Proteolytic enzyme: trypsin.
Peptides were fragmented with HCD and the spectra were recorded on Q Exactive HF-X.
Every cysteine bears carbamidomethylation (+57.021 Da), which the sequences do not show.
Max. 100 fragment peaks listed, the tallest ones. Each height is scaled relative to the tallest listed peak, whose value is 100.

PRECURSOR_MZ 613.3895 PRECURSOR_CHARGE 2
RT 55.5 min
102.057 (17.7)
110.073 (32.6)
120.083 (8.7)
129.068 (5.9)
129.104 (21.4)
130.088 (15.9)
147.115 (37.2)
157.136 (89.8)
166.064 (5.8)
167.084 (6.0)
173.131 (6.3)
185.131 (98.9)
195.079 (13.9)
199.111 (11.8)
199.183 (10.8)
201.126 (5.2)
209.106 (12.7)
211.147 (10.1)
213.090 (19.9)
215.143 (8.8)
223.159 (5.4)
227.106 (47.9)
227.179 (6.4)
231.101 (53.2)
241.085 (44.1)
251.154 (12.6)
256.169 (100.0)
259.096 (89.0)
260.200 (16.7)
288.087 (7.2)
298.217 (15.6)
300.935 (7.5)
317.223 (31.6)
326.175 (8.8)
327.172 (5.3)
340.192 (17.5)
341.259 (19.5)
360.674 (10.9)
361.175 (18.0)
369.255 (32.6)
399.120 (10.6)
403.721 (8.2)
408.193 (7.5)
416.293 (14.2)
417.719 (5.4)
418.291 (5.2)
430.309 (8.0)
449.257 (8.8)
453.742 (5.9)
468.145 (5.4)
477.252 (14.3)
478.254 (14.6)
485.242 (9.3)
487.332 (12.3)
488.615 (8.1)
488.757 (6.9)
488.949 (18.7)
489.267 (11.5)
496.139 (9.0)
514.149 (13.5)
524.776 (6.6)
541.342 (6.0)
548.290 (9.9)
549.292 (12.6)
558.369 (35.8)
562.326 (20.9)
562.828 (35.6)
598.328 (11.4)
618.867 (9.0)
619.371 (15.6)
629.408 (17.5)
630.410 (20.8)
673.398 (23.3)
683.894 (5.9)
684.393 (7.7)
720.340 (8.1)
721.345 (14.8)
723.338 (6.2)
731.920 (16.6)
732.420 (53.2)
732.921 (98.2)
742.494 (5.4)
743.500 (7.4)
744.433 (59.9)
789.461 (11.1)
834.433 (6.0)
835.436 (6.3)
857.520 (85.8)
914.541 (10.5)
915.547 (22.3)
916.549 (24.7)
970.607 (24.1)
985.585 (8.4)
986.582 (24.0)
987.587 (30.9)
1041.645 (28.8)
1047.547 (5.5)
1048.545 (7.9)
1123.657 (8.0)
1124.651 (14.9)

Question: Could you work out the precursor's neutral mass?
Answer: Result 1224.764 Da; calc: (m/z − 1.00728) × 2.

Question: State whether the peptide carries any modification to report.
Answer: No, there is none to report.

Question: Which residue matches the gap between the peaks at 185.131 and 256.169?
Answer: The observed gap, 71.038, agrees with the residue mass of alanine (A), 71.037.

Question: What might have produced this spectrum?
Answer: ALAILADQGLIK, 99%

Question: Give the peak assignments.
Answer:
- 129.104: y1-H2O
- 130.088: y1-NH3
- 147.115: y1
- 157.136: a2
- 185.131: b2
- 256.169: b3
- 260.200: y2
- 298.217: internal LAI
- 341.259: a4
- 369.255: b4
- 430.309: y4
- 541.342: y5-NH3
- 558.369: y5
- 673.398: y6
- 744.433: y7
- 857.520: y8
- 970.607: y9
- 1041.645: y10

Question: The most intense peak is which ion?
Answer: You are looking at b3 at m/z 256.169, which corresponds to the first 3 residues (ALA), charge 1+.

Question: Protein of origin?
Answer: Putative D-methionine-binding lipoprotein MetQ (BTBSAS_10049, A0A1D2LW49, Brochothrix thermosphacta), residues 148 to 159.

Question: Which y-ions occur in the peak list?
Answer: y1, y2, y4, y5, y6, y7, y8, y9 and y10.

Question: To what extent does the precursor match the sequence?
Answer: The calculated m/z comes out at 613.3794, for an error of +16.5 ppm.